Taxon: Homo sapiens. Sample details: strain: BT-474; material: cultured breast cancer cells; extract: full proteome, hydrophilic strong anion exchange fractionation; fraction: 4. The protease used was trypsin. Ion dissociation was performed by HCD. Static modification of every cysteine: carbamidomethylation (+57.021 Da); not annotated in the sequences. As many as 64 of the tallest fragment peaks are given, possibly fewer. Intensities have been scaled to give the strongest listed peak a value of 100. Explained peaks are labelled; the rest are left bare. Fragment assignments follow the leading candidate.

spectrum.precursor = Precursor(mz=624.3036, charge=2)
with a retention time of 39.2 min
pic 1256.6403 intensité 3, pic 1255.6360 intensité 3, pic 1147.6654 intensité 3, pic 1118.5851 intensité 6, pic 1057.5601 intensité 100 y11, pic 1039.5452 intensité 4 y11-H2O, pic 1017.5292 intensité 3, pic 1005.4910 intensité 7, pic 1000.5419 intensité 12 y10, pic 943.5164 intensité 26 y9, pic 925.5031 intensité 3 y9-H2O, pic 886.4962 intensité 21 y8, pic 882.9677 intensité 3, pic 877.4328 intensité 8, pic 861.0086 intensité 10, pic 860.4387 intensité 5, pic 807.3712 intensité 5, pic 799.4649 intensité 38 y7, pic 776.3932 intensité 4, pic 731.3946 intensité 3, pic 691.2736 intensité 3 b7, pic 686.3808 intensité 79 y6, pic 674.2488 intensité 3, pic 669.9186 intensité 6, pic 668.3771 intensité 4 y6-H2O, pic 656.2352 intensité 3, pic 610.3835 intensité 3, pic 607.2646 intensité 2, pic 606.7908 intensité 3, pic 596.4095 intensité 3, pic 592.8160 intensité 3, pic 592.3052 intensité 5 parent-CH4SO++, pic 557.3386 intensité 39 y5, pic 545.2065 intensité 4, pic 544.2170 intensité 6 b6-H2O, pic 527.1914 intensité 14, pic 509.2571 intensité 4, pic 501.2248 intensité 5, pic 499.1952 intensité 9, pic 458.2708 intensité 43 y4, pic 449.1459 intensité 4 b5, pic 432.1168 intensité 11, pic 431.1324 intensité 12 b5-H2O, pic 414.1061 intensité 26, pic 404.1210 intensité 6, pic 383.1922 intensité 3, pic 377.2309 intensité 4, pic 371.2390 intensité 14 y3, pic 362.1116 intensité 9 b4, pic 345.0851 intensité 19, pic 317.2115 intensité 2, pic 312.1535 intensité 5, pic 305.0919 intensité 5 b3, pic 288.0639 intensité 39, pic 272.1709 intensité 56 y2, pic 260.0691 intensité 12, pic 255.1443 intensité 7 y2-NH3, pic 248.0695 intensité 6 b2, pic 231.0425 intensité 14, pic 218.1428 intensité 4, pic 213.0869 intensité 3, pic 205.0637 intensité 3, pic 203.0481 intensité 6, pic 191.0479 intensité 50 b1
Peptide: [Carbamyl]-M[Oxidation]GGGSIEVSVPR
Estimated confidence: high
Close rivals: none in contention
Modified residues: carbamylation on the N-terminus and oxidation on M1; Elemental formula: C50H86N16O19S; Precursor mass error: -4.0 ppm; Matched intensity: 66%